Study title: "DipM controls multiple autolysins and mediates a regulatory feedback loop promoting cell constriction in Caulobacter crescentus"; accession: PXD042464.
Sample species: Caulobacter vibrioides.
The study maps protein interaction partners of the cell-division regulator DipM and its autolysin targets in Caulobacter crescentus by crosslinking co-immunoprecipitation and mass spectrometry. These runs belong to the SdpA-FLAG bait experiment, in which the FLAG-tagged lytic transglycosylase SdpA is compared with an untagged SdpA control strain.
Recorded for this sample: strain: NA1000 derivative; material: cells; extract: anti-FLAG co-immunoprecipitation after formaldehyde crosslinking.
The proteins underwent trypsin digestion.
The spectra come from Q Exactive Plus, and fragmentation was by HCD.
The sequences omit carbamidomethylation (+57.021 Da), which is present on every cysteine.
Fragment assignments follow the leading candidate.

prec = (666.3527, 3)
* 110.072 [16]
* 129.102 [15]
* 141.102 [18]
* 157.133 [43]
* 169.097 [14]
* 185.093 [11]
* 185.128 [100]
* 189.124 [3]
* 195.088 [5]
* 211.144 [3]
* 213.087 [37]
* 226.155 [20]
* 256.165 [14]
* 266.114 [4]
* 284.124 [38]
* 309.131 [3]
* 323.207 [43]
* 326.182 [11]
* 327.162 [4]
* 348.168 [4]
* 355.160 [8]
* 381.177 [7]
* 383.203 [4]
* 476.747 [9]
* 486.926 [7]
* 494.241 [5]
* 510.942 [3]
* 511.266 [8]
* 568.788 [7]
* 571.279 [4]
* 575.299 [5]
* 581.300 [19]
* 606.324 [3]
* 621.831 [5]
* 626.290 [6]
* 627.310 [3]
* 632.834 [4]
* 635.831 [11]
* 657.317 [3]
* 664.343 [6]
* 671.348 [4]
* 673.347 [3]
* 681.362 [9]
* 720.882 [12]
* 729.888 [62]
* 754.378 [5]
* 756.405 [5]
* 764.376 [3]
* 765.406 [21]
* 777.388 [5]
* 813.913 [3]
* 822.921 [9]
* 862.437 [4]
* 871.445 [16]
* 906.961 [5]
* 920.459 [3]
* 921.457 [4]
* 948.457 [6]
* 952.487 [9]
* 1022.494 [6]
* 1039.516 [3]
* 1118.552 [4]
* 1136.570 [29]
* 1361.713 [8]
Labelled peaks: b2 at 185.128, y14++ at 729.888, PPK internal at 323.207, a2 at 157.133, APD internal at 284.124, PD internal at 213.087, y11 at 1136.570, y15++ at 765.406, PK internal at 226.155, y17+++ at 581.300, AP-CO internal at 141.102, y17++ at 871.445, imm. H at 110.072, AP internal at 169.097, b3 at 256.165, y14-H2O++ at 720.882, PS internal at 185.093, y3 at 326.182, y9++ at 476.747, y16++ at 822.921, y9 at 952.487, y13++ at 681.362, y13 at 1361.713, AAPD internal at 355.160, y5 at 511.266, y11++ at 568.788, PDAP internal at 381.177, y6 at 626.290, y10-NH3 at 1022.494, y7 at 754.378, y15-H2O++ at 756.405, GH internal at 195.088, y18++ at 906.961, y4 at 383.203, y17-H2O++ at 862.437, y11-H2O at 1118.552, y12++ at 632.834, y16-H2O++ at 813.913, PTKDQG internal at 627.310, PDAPPK internal at 606.324, y10 at 1039.516, y2 at 189.124
Sequence: LAAPDAPPKPSPTKDQGHGL
Confidence: 99%
Share of listed intensity explained: 86%
Backbone bonds with an ion: 16 of 19
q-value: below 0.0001
Species: Caulobacter vibrioides
Measured neutral mass: 1996.036 Da
Order not fixed by the main ion series: L1-A2, P12-T13, G19-L20